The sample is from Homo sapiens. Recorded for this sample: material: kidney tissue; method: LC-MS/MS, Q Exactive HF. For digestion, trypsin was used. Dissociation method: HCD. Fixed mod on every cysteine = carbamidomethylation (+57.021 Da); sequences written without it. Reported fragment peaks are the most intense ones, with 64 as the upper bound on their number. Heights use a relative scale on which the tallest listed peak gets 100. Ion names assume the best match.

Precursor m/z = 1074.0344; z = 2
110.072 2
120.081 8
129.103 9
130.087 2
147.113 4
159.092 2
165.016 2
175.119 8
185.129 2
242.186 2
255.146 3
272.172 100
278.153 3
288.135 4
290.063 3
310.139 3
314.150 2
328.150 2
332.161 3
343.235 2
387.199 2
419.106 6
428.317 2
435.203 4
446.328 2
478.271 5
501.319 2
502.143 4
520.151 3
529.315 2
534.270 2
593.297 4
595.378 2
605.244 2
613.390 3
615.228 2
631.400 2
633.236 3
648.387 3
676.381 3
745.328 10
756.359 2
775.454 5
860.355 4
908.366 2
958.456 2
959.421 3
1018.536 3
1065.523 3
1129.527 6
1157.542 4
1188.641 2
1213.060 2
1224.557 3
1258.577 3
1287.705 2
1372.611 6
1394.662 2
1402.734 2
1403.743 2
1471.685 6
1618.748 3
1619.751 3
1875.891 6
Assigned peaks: y1 +R = 175.119 | y2 +P = 272.172 | y3 +D = 387.199 | y6 +GWD = 745.328 | y7 +D = 860.355 | y8 +V = 959.421 | y10 +GL = 1129.527 | y11 +E = 1258.577 | y12 +N = 1372.611 | y13 +V = 1471.685 | y14 +F = 1618.748 | b2 +KL = 242.186 | b3 +T = 343.235 | b4 +W = 529.315 | b5 +F = 676.381 | b6 +V = 775.454 | b8 +NE = 1018.536 | b10 +GL = 1188.641 | b11 +V = 1287.705 | b12 +D = 1402.734 | b16 = 1875.891 | y2-17 = 255.146 | a4 = 501.319 | a5 = 648.387 | parent-17^2 = 1065.523 | internal TW = 288.135 | internal TWF = 435.203 | internal TWFV = 534.270 | imm F = 120.081 | imm W = 159.092 | b12+i = 1403.743 | y14+i = 1619.751
Best candidate: KLTWFVNEGLVDGWDDPR [very high]
Monoisotopic mass: 2146.0484 Da
Precursor error: +2.7 ppm
Cleavages seen: 13 of 17
Protein match: Bifunctional glutamate/proline--tRNA ligase (EPRS1, P07814)
Measured neutral mass: 2146.054 Da
Stretches of unproven order: K1-L2, G9-L10, G13-D15